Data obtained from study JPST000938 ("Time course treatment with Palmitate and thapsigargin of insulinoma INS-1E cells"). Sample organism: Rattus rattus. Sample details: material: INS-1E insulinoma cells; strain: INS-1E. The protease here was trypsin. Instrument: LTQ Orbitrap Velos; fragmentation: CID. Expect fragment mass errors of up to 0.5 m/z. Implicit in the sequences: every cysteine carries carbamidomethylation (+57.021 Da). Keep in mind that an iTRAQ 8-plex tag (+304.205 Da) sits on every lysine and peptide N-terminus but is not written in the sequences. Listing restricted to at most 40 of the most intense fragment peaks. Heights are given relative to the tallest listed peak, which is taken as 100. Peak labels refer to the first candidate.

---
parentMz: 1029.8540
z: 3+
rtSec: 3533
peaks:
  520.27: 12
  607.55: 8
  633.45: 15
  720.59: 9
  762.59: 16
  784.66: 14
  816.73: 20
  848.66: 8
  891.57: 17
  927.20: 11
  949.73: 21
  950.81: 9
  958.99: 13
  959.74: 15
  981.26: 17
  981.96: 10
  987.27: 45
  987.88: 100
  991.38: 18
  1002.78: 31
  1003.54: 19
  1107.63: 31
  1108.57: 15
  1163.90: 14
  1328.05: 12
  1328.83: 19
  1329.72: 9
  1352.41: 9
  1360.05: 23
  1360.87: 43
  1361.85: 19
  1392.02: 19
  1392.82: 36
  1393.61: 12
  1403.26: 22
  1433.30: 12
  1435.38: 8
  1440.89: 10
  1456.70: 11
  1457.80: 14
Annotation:
* 607.55 = y2 +KR
* 720.59 = y3 +I
* 848.66 = y4 +Q
* 949.73 = y5 +T
* 816.73 = y11²⁺
* 991.38 = y14²⁺ +SM(ox)D
* 520.27 = b2 +SQ
* 633.45 = b3 +I
* 762.59 = b4 +E
* 891.57 = b5 +E
* 1107.63 = b7 +TD
* 1456.70 = b10 +SM(ox)D
* 1163.90 = y7 or y17²⁺
* 950.81 = y5 M+1
* 1108.57 = b7 M+1
Best hit: SQIEETDSM(ox)DFSSM(ox)TLTQIKR
Match confidence: firm, 99%
Modified residues: oxidation on M9 and oxidation on M14 | Molecular formula: C115[13C]14H215N33[15N]2O47S2 | Precursor mass error: +1.3 ppm | Backbone bonds with an ion: 10 of 20 | Observed mass: 3086.540 Da